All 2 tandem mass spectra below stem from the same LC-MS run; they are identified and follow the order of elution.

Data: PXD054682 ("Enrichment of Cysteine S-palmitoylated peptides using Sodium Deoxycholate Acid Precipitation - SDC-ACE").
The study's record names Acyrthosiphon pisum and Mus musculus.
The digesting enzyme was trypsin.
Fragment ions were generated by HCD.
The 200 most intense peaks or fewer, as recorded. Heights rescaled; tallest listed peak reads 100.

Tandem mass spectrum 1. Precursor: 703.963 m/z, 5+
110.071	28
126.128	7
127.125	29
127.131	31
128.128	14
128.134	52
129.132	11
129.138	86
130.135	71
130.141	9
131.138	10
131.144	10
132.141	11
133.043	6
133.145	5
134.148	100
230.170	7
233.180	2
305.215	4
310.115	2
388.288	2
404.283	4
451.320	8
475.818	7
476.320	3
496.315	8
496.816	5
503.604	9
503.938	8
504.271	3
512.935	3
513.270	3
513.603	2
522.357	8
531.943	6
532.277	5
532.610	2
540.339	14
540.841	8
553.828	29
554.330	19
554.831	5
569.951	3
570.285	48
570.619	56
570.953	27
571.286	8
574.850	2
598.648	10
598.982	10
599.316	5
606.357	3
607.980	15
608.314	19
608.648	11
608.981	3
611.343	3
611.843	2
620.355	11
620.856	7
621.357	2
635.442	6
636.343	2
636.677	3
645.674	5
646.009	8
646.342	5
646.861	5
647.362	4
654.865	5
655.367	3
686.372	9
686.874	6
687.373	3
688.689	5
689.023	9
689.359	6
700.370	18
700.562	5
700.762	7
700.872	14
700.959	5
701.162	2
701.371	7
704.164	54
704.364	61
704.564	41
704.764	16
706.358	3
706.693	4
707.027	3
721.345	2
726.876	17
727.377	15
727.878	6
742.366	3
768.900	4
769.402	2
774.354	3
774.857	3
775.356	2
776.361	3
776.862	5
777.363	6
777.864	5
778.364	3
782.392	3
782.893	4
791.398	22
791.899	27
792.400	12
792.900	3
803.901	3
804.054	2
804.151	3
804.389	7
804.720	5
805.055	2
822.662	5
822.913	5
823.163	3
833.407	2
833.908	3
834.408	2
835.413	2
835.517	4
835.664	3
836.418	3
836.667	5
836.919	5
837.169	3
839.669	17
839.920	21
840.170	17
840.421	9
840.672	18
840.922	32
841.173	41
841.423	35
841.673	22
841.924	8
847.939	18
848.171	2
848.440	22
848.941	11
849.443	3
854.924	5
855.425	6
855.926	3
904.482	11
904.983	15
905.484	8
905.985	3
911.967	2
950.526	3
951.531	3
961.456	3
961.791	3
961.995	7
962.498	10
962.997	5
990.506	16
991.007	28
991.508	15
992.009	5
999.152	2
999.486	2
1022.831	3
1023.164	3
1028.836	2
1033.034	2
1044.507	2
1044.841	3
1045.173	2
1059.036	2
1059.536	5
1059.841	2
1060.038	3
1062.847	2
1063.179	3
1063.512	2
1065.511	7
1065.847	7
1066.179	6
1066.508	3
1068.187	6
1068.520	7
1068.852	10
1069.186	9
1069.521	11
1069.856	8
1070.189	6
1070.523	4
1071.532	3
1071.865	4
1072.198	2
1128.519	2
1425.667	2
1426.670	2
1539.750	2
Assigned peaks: 134.15 is reporter, 129.14 is reporter, 130.14 is reporter, 570.62 is b9 3+ isotope, 128.13 is reporter, 570.29 is b9 3+, 127.13 is reporter, 127.13 is reporter, 553.83 is y7 2+, 110.07 is imm H, 991.01 is y15 2+ isotope, 791.90 is y11 2+ isotope, 570.95 is b9 3+ 2nd isotope, 791.40 is y11 2+, 848.44 is y12 2+ isotope, 608.31 is b10 3+ isotope, 554.33 is y7 2+ isotope, 700.37 is b6 2+, 847.94 is y12 2+, 726.88 is y10 2+, 990.51 is y15 2+, 727.38 is y10 2+ isotope, 991.51 is y15 2+ 2nd isotope, 607.98 is b10 3+, 904.98 is y13 2+ isotope, 128.13 is reporter, 700.87 is b6 2+ isotope, 540.34 is b4 2+, 792.40 is y11 2+ 2nd isotope, 904.48 is y13 2+, 132.14 is reporter, 129.13 is reporter, 848.94 is y12 2+ 2nd isotope, 608.65 is b10 3+ 2nd isotope, 620.36 is b5 2+, 131.14 is reporter, 962.50 is y14 2+ isotope, 131.14 is reporter, 130.14 is reporter, 689.02 is b12 3+ isotope, 496.32 is y6 2+, 522.36 is y2, 646.01 is b11 3+ isotope, 905.48 is y13 2+ 2nd isotope, 571.29 is b9 3+ 3rd isotope, 451.32 is y1, 540.84 is b4 2+ isotope, 701.37 is b6 2+ 2nd isotope, 700.76 is prec-NH3 5+ isotope, 620.86 is b5 2+ isotope, 804.39 is b15 3+ isotope, 475.82 is b3 2+, 126.13 is reporter, 962.00 is y14 2+, 727.88 is y10 2+ 2nd isotope, 133.04 is imm C(cam), 855.43 is b9 2+ isotope, 689.36 is b12 3+ 2nd isotope, 635.44 is y3, 531.94 is b8 3+, 963.00 is y14 2+ 2nd isotope, 645.67 is b11 3+, 854.92 is b9 2+, 646.34 is b11 3+ 2nd isotope, 700.56 is prec-NH3 5+, 646.86 is y9 2+, 688.69 is b12 3+, 496.82 is y6 2+ isotope, 532.28 is b8 3+ isotope, 992.01 is y15 2+ 3rd isotope, 1059.54 is y16 2+ isotope, 554.83 is y7 2+ 2nd isotope, 133.15 is reporter, 700.96 is prec-NH3 5+ 2nd isotope, 804.72 is b15 3+ 2nd isotope, 404.28 is b1, 706.69 is y16 3+ isotope, 782.89 is y11-H2O 2+ isotope, 647.36 is y9 2+ isotope, 835.52 is y5, 768.90 is b7 2+, 305.22 is whole tag, 513.27 is b7 3+ isotope, 792.90 is y11 2+ 3rd isotope, 608.98 is b10 3+ 3rd isotope, 782.39 is y11-H2O 2+, 512.94 is b7 3+, 849.44 is y12 2+ 3rd isotope, 855.93 is b9 2+ 2nd isotope, 476.32 is b3 2+ isotope, 707.03 is y16 3+ 2nd isotope, 1060.04 is y16 2+ 2nd isotope, 611.34 is y8 2+, 905.99 is y13 2+ 3rd isotope, 706.36 is y16 3+, 804.05 is b15 3+, 621.36 is b5 2+ 2nd isotope, 769.40 is b7 2+ isotope, 310.12 is internal HGD, 701.16 is prec-NH3 5+ 3rd isotope, 532.61 is b8 3+ 2nd isotope, 1059.04 is y16 2+, 805.06 is b15 3+ 3rd isotope, 513.60 is b7 3+ 2nd isotope, 611.84 is y8 2+ isotope
Interpretation: [+304.2071]-VNK[+304.2071]EC[+57.0215]C[+57.0215]HGDLLEC[+57.0215]ADDRAELAK[+304.2071] (confident, 99%)
PTMs: a TMTpro tag on the N-terminus, a TMTpro tag on K3, carbamidomethylation on C5, carbamidomethylation on C6, carbamidomethylation on C13 and a TMTpro tag on K22 | Calculated mass: 3514.7788 Da | Protein's organism: Mus musculus

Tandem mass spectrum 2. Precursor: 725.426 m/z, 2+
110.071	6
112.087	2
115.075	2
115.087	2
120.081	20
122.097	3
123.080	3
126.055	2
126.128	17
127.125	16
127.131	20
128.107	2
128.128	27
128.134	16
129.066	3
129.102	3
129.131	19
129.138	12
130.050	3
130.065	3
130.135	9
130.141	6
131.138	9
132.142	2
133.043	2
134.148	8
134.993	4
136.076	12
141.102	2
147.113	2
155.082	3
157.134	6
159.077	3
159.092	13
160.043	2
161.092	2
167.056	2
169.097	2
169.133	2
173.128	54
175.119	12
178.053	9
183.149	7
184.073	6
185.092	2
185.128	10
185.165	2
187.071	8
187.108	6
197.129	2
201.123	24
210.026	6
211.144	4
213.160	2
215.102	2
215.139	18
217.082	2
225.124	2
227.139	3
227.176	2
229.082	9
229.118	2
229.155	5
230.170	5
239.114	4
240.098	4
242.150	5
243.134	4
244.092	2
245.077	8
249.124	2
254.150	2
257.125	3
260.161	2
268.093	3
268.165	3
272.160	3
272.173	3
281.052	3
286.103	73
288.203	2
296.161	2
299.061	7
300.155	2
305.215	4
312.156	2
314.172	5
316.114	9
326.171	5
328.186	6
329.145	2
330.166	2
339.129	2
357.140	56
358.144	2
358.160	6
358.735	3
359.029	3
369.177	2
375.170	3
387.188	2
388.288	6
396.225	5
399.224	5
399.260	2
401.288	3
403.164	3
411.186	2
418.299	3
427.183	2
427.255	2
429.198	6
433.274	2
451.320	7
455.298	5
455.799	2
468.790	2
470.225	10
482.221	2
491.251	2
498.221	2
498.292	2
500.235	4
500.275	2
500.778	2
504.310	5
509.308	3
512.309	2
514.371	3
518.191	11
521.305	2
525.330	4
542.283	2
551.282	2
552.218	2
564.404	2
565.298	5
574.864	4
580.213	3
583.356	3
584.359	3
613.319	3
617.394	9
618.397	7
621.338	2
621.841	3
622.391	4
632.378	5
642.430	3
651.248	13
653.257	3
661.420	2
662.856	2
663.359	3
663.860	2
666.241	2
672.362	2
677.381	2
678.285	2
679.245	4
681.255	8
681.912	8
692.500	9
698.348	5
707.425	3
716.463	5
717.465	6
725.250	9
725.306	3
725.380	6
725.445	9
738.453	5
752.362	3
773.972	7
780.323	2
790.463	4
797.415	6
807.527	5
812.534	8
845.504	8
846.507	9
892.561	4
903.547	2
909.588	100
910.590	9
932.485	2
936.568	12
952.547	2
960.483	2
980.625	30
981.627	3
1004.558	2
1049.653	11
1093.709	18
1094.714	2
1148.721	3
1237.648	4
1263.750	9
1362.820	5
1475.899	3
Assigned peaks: 909.59 is y8, 286.10 is b3, 357.14 is b4, 980.63 is y9, 128.13 is reporter, 127.13 is reporter, 129.13 is reporter, 1093.71 is y10, 126.13 is reporter, 127.13 is reporter, 128.13 is reporter, 129.14 is reporter, 175.12 is y1, 470.23 is b5, 910.59 is y8 isotope, 229.08 is b2, 130.14 is reporter, 131.14 is reporter, 812.53 is y7, 134.15 is reporter, 130.14 is reporter, 455.30 is y8 2+, 396.23 is internal PGLQ, 242.15 is internal GAL, 892.56 is y8-NH3, 622.39 is internal PGLQLL, 514.37 is y4, 401.29 is y3, 981.63 is y9 isotope, 642.43 is y5, 509.31 is internal PGLQL, 268.09 is b3-H2O, 268.17 is internal PGL, 132.14 is reporter, 358.14 is b4 isotope, 1094.71 is y10 isotope, 112.09 is imm R-NH3, 329.15 is a4, 339.13 is b4-H2O, 288.20 is y2, 455.80 is y8 2+ isotope
Interpretation: [+42.0106]-GEGALAPGLQLLLR (confident, 99%)
PTMs: acetylation on the N-terminus | Calculated mass: 1448.8351 Da | Protein's organism: Mus musculus